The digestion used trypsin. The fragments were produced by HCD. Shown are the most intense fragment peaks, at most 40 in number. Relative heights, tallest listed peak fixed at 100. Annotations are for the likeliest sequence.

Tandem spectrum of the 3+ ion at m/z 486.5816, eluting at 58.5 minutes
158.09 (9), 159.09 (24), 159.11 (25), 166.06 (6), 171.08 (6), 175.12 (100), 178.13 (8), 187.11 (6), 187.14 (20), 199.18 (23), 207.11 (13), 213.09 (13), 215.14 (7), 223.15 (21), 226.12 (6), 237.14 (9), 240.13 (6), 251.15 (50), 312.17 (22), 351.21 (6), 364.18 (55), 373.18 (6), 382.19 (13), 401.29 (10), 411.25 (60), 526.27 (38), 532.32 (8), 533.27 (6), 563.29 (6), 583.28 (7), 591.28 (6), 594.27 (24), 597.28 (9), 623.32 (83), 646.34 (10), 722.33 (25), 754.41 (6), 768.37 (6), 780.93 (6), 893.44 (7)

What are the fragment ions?
* 158.09 = y1-NH3
* 175.12 = y1
* 213.09 = internal PD
* 223.15 = a2
* 237.14 = internal VH
* 251.15 = b2
* 312.17 = y5++
* 364.18 = b3-H2O
* 382.19 = b3
* 411.25 = y3
* 526.27 = y4
* 594.27 = b5
* 623.32 = y5
* 722.33 = b7

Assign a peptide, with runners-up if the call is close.
HLMPDAGLPDVHR [0.99]